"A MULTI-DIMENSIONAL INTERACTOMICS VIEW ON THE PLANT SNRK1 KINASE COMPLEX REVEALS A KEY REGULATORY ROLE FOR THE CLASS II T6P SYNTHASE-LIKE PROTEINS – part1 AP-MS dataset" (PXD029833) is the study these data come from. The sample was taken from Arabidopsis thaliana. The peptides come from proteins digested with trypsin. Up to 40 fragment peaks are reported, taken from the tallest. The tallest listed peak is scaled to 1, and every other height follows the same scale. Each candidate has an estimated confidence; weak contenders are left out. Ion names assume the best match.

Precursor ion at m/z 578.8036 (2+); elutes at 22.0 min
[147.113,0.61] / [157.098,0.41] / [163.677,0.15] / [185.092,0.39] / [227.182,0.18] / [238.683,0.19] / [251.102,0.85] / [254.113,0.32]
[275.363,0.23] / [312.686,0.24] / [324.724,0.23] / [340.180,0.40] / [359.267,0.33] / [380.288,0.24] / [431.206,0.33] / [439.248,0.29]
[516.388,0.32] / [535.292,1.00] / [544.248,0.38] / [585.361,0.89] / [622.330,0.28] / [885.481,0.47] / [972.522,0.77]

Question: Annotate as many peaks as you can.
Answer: y1 (147.113); y3 (359.267); y5 (585.361); y7 (885.481); y8 (972.522); y9(2+) (535.292); b2 (185.092); b3-H2O (254.113); a2 (157.098); internal SY (251.102)

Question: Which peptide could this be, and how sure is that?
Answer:
* SPSYHPELVK [0.99]